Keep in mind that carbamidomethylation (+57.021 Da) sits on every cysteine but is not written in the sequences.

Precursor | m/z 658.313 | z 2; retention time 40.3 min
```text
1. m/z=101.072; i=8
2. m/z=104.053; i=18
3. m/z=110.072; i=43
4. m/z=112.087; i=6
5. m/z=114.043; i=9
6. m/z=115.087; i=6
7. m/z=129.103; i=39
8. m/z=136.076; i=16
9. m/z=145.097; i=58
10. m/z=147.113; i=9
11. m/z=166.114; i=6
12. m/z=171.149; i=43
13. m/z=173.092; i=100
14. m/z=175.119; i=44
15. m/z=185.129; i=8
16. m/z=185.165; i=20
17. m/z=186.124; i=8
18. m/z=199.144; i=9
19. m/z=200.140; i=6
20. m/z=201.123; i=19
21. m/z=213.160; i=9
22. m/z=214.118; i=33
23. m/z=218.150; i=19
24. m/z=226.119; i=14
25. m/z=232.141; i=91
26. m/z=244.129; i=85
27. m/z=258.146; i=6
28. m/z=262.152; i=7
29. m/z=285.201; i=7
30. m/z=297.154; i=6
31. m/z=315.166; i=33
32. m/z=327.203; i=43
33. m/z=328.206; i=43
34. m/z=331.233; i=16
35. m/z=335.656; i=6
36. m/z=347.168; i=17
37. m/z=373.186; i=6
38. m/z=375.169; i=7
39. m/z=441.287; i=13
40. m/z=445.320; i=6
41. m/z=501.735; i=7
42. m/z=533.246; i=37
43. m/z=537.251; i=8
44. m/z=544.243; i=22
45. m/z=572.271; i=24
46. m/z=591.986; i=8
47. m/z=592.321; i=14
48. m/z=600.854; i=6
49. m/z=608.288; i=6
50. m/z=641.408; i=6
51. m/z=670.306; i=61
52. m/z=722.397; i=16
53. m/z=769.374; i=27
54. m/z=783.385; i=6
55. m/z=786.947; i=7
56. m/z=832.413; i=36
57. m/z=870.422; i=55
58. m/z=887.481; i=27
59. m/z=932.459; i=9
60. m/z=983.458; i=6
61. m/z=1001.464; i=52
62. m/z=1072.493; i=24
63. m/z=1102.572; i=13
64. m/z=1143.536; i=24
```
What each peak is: y(1) (175.119) | y(2) (232.141) | y(3) (347.168) | y(4) (533.246) | y(5) (670.306) | y(6) (769.374) | y(7) (870.422) | y(8) (1001.464) | y(9) (1072.493) | y(10) (1143.536) | y(10)++ (572.271) | b(2) (173.092) | b(3) (244.129) | b(4) (315.166) | b(8) (783.385) | y(8)-H2O (983.458) | b(3)-H2O (226.119) | b(4)-H2O (297.154) | a(2) (145.097) | internal-TV (201.123) | internal-AAA (214.118) | internal-AAMT (375.169) | M immonium (104.053) | H immonium (110.072) | R-NH3 immonium (112.087)
Peptide: TAAAMTVHWDGR (0.99)
Mods: none
Theoretical neutral mass: 1314.6139 Da
Intensity explained: 62%
Bond coverage: 10 of 11
From protein: Methyltransferase type 11 (Pden_2984, A1B6C3)

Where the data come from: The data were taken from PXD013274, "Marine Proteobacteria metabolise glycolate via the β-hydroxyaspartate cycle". Sample organism: Paracoccus denitrificans PD1222. Sample details: strain: PD1222; material: cells; time: mid-exponential phase; extract: SDS lysate, tryptic peptides (SP3). Peptides were generated by digestion with trypsin. Instrument used: Q Exactive.